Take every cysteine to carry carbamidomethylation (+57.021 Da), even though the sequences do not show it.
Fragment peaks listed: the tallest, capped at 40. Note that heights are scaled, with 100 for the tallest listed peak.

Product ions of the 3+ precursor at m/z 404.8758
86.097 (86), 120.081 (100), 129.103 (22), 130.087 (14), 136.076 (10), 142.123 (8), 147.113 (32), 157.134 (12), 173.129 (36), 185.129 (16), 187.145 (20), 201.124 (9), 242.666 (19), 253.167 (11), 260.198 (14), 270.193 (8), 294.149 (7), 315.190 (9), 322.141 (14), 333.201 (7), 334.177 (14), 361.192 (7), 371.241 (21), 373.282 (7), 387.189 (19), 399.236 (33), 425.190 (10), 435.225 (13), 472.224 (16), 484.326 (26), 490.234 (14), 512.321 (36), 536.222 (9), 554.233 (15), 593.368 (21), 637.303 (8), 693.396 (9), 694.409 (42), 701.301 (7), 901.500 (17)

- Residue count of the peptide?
  9 amino acid residues.

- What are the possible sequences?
  LREIFEMM(ox)K, probability 0.90; else LREIFEM(ox)MK, probability 0.05
Same sequence; the site is what is uncertain.

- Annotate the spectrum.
  - immonium F, 120.081
- immonium L/I, 86.097
- b4, 512.321
- b3, 399.236
- y1, 147.113
- a4, 484.326
- y1-18, 129.103
- a3, 371.241
- y4, 554.233
- y1-17, 130.087
- y4-64, 490.234
- b2-17, 253.167
- y3, 425.190
- y4-18, 536.222
- y5-64, 637.303
- b2, 270.193
- y5, 701.301
- y3-64, 361.192
- y2, 294.149

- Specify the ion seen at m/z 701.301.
  Assignment for m/z 701.301: y5, i.e. the last 5 residues (FEMMK), charge 1+.

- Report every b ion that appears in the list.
  b2, b3 and b4.

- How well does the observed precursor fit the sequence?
  The calculated m/z comes out at 404.8754, for an error of +1.1 ppm.

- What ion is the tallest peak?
  The peak at m/z 120.081 comes from immonium F, that is, the immonium ion of phenylalanine.